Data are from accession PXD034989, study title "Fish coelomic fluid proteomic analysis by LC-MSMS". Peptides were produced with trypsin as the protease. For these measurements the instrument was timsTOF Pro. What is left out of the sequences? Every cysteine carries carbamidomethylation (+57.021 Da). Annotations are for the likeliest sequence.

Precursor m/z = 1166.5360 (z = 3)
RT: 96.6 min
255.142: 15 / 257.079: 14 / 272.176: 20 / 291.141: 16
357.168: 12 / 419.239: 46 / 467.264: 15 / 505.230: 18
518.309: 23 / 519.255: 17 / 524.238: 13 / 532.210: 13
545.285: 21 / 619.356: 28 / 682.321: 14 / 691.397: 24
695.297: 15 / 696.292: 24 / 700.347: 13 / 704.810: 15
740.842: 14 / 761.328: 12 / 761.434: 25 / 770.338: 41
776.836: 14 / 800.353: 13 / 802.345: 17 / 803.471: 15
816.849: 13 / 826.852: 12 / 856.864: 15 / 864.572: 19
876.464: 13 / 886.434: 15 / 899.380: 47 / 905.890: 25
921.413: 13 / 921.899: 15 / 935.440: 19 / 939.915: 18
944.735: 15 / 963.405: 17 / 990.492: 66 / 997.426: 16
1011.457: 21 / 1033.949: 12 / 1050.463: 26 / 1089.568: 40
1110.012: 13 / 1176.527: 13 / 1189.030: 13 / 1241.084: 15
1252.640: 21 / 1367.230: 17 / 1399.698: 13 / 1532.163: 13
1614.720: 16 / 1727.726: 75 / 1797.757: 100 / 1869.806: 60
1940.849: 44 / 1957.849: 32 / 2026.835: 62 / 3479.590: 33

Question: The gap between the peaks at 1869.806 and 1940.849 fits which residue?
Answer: The peaks are 71.043 apart, matching alanine (A) with residue mass 71.037.

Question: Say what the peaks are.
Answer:
mz,ion
255.142,y2-NH3+
272.176,y2+
419.239,y3+
518.309,y4+
545.285,y10++
619.356,y5+
696.292,b11-NH3++
700.347,y12++
704.810,b11++
761.328,b12-H2O++
761.434,y7+
770.338,b12++
826.852,b13-H2O++
876.464,y8+
990.492,y9+
1011.457,b8+
1089.568,y10+
1252.640,y11+
1399.698,y12+
1727.726,b14+
1869.806,b16+
1940.849,b17+

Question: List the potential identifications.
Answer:
1. AFYLDTYHNPWMMGAAASAFYVNDAATVFPR: 99%

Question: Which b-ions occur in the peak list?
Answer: b8, b11, b12, b14, b16 and b17.

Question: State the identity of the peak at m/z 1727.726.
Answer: Peak at m/z 1727.726, assigned b14+: the first 14 residues (AFYLDTYHNPWMMG), charge 1+.

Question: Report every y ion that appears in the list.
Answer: y2, y3, y4, y5, y7, y8, y9, y10, y11 and y12.

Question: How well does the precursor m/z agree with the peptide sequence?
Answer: A theoretical m/z of 1166.5409 puts the error at -4.2 ppm.